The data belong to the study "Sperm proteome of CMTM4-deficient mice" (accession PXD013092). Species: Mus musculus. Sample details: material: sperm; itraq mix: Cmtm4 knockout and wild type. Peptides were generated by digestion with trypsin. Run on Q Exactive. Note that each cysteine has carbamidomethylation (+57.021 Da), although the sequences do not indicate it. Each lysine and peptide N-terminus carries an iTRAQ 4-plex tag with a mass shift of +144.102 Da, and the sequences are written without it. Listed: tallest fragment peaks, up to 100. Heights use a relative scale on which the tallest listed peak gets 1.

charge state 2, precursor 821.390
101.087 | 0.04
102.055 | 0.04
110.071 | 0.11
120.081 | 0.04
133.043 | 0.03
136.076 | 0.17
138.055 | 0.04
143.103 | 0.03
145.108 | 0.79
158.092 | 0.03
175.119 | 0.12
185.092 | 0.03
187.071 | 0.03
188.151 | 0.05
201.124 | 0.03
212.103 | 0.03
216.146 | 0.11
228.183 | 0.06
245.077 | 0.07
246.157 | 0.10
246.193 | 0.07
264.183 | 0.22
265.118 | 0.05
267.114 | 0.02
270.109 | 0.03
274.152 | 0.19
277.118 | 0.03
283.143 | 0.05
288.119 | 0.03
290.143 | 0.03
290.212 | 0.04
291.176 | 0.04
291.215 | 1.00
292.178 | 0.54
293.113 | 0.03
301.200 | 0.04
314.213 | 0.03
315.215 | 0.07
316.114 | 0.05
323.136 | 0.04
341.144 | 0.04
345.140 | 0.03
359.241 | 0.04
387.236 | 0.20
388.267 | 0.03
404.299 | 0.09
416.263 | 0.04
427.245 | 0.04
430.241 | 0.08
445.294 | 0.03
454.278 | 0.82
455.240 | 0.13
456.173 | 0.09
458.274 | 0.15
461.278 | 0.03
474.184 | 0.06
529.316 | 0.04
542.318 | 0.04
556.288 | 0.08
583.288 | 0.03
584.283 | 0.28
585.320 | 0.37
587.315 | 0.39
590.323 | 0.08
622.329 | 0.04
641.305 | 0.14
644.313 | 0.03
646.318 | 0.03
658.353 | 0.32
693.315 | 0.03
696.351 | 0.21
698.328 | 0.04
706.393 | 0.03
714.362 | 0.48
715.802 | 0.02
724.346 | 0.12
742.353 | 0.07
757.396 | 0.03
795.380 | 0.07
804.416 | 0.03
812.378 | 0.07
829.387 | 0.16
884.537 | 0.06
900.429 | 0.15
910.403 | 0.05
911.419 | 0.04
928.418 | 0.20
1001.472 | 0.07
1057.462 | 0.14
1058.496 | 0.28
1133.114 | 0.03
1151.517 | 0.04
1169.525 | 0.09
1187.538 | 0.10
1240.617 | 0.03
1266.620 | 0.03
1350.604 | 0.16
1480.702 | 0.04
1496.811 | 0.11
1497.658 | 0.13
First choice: FYEGTADEMYK
Match confidence: very high
PTMs: only the fixed ones | Chemical formula: C69[13C]6H108N14[15N]2O23S | Explained intensity: 65% | Bonds covered: 10 of 10 | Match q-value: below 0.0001 | Organism: Mus musculus | Residues the ladder does not order: none
Peak labels: 291.215 y1; 454.278 y2; 145.108 whole tag; 292.178 b1; 714.362 y4; 585.320 y3; 1058.496 y8; 584.283 b3; 264.183 a1; 696.351 y4-H2O; 928.418 b7; 136.076 Imm-Y; 1350.604 y10; 829.387 y5; 900.429 y6; 1057.462 b8; 641.305 b4; 455.240 b2; 724.346 b5-H2O; 1187.538 y9; 1169.525 y9-H2O; 556.288 a3; 1001.472 y7; 245.077 int DE; 742.353 b5; 812.378 parent-H2O^2+; 795.380 b6-H2O; 265.118 int YE-CO; 910.403 b7-H2O; 316.114 int ADE; 120.081 Imm-F; 427.245 a2; 102.055 Imm-E; 288.119 int EGT; 293.113 int YE; 345.140 int GTAD; 187.071 int EG; 270.109 int EGT-H2O